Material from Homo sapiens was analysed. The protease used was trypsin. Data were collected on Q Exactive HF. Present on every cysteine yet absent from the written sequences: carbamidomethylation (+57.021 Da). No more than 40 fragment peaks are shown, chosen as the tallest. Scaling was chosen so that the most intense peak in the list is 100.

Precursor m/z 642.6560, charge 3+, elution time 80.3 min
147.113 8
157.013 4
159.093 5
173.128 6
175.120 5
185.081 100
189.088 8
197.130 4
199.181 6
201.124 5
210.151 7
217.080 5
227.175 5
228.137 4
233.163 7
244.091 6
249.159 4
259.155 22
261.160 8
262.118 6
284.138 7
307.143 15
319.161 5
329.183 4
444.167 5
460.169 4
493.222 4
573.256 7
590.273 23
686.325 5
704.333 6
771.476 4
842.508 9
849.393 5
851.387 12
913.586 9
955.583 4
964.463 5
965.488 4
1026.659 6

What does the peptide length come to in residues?
15 residues long.

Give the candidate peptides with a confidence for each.
SEENILYLLFNPWCK (prob. 99%)

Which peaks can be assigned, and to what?
y1+ at 147.113; W immonium at 159.093; a2+ at 189.088; b2+ at 217.080; y2+ at 307.143; int PWC at 444.167; b4+ at 460.169; y3+ at 493.222; b5+ at 573.256; y4+ at 590.273; b6+ at 686.325; b7+ at 849.393; y6+ at 851.387; y7+ at 964.463

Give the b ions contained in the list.
b2, b4, b5, b6 and b7.

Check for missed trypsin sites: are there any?
No.

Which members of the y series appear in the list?
y1, y2, y3, y4, y6 and y7.